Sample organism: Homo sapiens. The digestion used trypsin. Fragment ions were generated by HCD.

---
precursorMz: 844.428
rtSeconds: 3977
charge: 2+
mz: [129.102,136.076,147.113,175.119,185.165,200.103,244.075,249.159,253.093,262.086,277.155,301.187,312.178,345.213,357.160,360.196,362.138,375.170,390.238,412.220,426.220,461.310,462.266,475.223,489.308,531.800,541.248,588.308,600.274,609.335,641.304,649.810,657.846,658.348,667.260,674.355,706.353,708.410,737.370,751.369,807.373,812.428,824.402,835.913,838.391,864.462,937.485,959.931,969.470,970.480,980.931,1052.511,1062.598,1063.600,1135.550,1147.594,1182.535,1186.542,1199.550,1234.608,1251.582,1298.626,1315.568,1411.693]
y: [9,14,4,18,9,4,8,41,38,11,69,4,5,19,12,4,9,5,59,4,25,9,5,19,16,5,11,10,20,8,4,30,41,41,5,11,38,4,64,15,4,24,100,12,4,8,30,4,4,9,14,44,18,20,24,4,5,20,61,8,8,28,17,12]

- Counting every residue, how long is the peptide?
  It contains 14 residues.

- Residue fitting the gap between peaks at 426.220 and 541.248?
  Gap 115.028: aspartate (D), residue mass 115.027.

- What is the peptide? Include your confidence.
  * YILVM[+15.9949]DISPVDNHR	confident, 99%

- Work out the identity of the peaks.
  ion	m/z
y1	175.12
y2	312.18
y3	426.22
y4	541.25
y6	737.37
y7	824.40
y8	937.49
y9	1052.51
y10	1199.55
y10²⁺	600.27
y11	1298.63
y11²⁺	649.81
y12	1411.69
y12²⁺	706.35
b2	277.16
b3	390.24
b4	489.31
b6	751.37
b7	864.46
y7-NH3	807.37
y10-CH4SO	1135.55
y11-NH3²⁺	641.30
y12-CH4SO²⁺	674.36
a2	249.16
a4	461.31
precursor-CH4SO²⁺	812.43
precursor-NH3²⁺	835.91
internal LVM[+15.9949]	360.20
internal VM[+15.9949]D	362.14
internal LVM[+15.9949]D	475.22
imm Y	136.08

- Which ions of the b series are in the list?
  b2, b3, b4, b6 and b7.